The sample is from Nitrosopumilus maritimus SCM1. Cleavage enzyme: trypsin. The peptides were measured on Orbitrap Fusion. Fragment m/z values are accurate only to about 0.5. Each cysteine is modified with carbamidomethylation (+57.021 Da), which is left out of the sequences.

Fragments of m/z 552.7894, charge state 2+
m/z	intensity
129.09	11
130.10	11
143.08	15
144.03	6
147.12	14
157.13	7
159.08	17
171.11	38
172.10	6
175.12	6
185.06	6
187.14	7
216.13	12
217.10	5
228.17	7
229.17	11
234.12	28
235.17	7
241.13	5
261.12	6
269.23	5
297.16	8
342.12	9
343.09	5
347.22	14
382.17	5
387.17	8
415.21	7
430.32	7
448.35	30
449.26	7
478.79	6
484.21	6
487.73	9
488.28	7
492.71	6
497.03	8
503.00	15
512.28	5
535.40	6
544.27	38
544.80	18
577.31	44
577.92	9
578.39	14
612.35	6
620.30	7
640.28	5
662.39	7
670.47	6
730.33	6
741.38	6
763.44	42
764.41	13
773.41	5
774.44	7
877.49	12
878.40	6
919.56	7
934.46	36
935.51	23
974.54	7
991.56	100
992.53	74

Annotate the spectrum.
129.09 -> y1-H2O | 143.08 -> a2 | 147.12 -> y1 | 159.08 -> imm W | 171.11 -> b2 | 216.13 -> y2-H2O | 228.17 -> b3 | 234.12 -> y2 | 342.12 -> b4 | 347.22 -> y3 | 382.17 -> y6^2 | 448.35 -> y4 | 449.26 -> y4+i | 544.27 -> p-H2O^2 | 577.31 -> y5 | 640.28 -> b6-NH3 | 730.33 -> a7 | 741.38 -> b7-NH3 | 763.44 -> y6 | 764.41 -> y6+i | 877.49 -> y7 | 878.40 -> y7+i | 934.46 -> y8 | 935.51 -> y8+i | 974.54 -> y9-NH3 | 991.56 -> y9 | 992.53 -> y9+i

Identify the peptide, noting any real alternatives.
LGGNWETISK
P(correct): 0.99

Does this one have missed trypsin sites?
Count: 0.

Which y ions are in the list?
y1, y2, y3, y4, y5, y6, y7, y8 and y9.

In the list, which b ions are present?
b2, b3 and b4.